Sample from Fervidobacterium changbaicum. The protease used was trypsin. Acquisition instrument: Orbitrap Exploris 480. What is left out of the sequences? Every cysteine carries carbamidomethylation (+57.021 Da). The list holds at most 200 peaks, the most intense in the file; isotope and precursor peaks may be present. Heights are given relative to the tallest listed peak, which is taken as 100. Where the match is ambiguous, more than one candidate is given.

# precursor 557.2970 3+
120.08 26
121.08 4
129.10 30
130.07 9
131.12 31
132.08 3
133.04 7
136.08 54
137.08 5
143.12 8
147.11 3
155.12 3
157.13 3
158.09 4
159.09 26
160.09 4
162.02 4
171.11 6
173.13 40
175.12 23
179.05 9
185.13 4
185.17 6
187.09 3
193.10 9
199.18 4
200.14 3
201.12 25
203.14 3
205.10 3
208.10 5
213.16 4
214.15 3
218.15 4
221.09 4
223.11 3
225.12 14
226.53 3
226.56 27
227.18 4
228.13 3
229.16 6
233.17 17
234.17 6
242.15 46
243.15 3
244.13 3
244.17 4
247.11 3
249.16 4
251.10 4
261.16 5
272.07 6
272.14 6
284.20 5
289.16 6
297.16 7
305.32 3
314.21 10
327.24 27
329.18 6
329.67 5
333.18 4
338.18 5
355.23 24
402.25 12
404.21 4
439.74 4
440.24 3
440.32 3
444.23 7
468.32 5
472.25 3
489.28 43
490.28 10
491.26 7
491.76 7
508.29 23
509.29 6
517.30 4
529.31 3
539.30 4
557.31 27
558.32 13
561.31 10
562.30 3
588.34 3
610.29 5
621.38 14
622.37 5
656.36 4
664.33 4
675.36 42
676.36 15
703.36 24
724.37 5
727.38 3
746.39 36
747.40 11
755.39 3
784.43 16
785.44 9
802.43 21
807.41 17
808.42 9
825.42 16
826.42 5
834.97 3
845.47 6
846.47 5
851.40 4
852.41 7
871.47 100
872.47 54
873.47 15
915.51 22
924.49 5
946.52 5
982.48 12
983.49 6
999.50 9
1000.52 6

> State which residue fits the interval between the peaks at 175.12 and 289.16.
gap=114.04; residue=asparagine (N); residue mass=114.04

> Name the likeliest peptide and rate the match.
KATM(+15.99)IYTVAWSINR
ID confidence: 0.99
Could also be: none

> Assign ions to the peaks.
136.08 = Imm-Y, 137.08 = Imm-Y isotope, 158.09 = y1-NH3, 159.09 = Imm-W, 160.09 = Imm-W isotope, 175.12 = y1, 200.14 = b2, 272.14 = y2-NH3, 289.16 = y2, 329.18 = y5-H2O++, 329.67 = y5-NH3++, 338.18 = y5++, 402.25 = y3, 404.21 = b7-H2O++, 444.23 = int(VAWS), 472.25 = y4-NH3, 489.28 = y4, 490.28 = y4 isotope, 561.31 = b5, 675.36 = y5, 676.36 = y5 isotope, 724.37 = b6, 746.39 = y6, 747.40 = y6 isotope, 807.41 = b7-H2O, 808.42 = b7-H2O isotope, 825.42 = b7, 826.42 = b7 isotope, 845.47 = y7, 846.47 = y7 isotope, 924.49 = b8, 946.52 = y8